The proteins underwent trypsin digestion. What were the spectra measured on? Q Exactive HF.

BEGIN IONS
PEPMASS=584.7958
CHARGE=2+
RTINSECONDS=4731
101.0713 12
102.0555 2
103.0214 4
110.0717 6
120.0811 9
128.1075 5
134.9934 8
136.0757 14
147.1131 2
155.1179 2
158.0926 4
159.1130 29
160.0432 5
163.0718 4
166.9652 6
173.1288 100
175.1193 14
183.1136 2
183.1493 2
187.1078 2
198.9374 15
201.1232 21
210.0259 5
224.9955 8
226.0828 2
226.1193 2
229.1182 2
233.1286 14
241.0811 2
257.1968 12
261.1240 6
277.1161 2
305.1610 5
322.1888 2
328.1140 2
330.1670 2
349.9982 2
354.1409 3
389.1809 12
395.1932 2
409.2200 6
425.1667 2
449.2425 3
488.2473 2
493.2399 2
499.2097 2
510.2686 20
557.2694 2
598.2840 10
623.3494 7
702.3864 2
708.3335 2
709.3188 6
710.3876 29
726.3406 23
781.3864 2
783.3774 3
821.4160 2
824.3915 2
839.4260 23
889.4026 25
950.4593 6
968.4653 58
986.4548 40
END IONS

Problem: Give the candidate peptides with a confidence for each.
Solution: TVEESITSFR - 0.99

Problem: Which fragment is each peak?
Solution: 175.1193 is y1, 322.1888 is y2, 409.2200 is y3, 510.2686 is y4, 623.3494 is y5, 710.3876 is y6, 839.4260 is y7, 968.4653 is y8, 201.1232 is b2, 330.1670 is b3, 158.0926 is y1-17, 305.1610 is y2-17, 493.2399 is y4-17, 821.4160 is y7-18, 950.4593 is y8-18, 183.1136 is b2-18, 173.1288 is a2, 229.1182 is VE internal, 449.2425 is ITSF internal, 102.0555 is immonium E, 120.0811 is immonium F

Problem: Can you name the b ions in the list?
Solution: b2 and b3.